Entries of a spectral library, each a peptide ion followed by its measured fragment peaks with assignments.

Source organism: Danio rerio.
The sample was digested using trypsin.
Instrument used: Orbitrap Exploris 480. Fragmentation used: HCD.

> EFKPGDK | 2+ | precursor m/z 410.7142
110.071 8
115.087 3
120.066 4
120.081 8 Imm-F
129.102 100 y1-H2O
130.086 12 y1-NH3
131.081 12
136.076 2
143.118 5
147.113 13 y1
155.082 2 internal PG
159.077 3
175.119 3
183.114 2
226.119 3
231.114 9
235.119 2
244.131 2 y2-H2O
244.166 3
246.157 3
249.123 10 a2
262.140 6 y2
269.162 2
270.109 9 internal PGD
272.660 2 y5(2+)
276.169 5 internal FK
283.141 2
288.118 5
295.657 2
309.652 1
319.161 11 y3
321.156 3
322.152 2
346.193 3 y6(2+)
380.193 4
382.205 2
387.201 3 b3-H2O
393.198 2
398.203 9 y4-H2O
401.709 29 precursor-H2O(2+)
416.215 61 y4
420.183 4
452.186 4
467.252 2
476.225 6
477.235 2
484.248 2
496.251 2
504.243 2
505.240 4
526.299 3 y5-H2O
537.238 3
541.280 2 b5-H2O
544.310 12 y5
564.276 3
593.814 5
635.319 3
641.307 4
656.304 6 b6-H2O
674.315 4 b6
691.381 3 y6
701.343 2
756.332 3
839.368 4
Match probability: 99%